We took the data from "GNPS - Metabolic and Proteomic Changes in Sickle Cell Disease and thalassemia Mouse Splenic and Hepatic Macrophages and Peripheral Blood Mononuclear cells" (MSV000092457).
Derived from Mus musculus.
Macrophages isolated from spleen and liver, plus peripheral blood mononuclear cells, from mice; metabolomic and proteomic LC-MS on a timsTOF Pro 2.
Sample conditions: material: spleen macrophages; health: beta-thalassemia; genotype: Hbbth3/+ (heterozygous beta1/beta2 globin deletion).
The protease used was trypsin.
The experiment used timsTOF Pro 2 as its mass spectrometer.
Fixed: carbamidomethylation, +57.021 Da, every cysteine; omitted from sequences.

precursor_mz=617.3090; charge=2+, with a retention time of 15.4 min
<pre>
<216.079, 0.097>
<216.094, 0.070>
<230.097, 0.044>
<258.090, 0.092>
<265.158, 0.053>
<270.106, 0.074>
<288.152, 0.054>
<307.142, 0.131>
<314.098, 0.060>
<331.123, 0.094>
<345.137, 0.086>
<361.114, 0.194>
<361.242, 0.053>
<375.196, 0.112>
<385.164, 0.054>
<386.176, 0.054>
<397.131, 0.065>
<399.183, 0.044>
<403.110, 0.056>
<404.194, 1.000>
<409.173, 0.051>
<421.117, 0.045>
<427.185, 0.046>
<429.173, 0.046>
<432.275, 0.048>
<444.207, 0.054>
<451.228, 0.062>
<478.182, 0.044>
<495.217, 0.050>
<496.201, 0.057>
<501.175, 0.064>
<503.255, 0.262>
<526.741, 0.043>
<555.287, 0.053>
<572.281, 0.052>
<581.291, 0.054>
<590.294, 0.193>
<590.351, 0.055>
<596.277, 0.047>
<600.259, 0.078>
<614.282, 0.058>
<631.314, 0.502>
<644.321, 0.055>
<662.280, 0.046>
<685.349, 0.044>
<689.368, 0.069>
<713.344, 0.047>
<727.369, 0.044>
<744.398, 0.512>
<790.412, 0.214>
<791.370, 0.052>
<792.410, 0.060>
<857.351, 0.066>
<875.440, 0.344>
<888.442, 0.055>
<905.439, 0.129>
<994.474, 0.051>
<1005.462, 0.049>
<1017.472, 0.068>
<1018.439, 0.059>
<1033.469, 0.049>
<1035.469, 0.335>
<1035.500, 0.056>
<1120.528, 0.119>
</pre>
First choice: LSQDTVSVPCK
Estimated confidence: secure, 99%
Competing matches: nothing close
Modifications: only the fixed ones | Elemental formula: C51H88N14O19S | Precursor mass error: -2.9 ppm
Annotation:
288.152: int. TVS
307.142: y2
331.123: int. SQD
345.137: int. QDT
404.194: y3
427.185: b4-NH3
444.207: b4
503.255: y4
572.281: y5-H2O
590.294: y5
644.321: b6
689.368: y6
713.344: b7-H2O
790.412: y7
905.439: y8
1120.528: y10